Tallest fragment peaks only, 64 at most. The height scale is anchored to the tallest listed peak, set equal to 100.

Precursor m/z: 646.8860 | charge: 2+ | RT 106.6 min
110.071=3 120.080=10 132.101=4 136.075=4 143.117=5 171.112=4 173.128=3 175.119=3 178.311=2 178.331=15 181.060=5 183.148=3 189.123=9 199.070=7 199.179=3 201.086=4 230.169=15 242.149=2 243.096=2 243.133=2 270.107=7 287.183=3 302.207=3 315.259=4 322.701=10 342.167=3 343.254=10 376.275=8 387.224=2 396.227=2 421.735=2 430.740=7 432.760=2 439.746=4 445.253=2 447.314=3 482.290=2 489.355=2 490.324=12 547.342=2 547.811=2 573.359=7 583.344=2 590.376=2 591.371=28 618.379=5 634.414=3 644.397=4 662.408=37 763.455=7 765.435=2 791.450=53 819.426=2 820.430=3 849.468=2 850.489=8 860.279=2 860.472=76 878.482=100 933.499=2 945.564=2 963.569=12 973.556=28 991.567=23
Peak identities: 132.10 (y1) | 189.12 (y2) | 302.21 (y3) | 343.25 (b1) | 490.32 (b2) | 591.37 (b3) | 662.41 (b4) | 791.45 (b5) | 878.48 (b6) | 991.57 (b7) | 171.11 (y2-H2O) | 573.36 (b3-H2O) | 644.40 (b4-H2O) | 860.47 (b6-H2O) | 973.56 (b7-H2O) | 315.26 (a1) | 634.41 (a4) | 763.46 (a5) | 850.49 (a6) | 963.57 (a7) | 201.09 (int AE) | 120.08 (imm. F) | 230.17 (whole tag)
Best candidate: [TMT6plex]-LFTAESLIGL
Assignment confidence: near certain, 99%
Modified residues: a TMT 6/10/11-plex tag on the N-terminus
Elemental formula: C58[13C]4H102N11[15N]O17
Intensity explained: 76%
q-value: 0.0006
Species: Homo sapiens
Observed mass: 1291.757 Da

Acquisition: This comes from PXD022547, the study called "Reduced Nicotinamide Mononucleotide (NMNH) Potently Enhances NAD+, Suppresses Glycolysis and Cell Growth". The sample under study is from Homo sapiens. Sample conditions: material: cultured cells. Proteins were cut into peptides with trypsin. The instrument in this experiment was Orbitrap Fusion Lumos; ions were fragmented by HCD.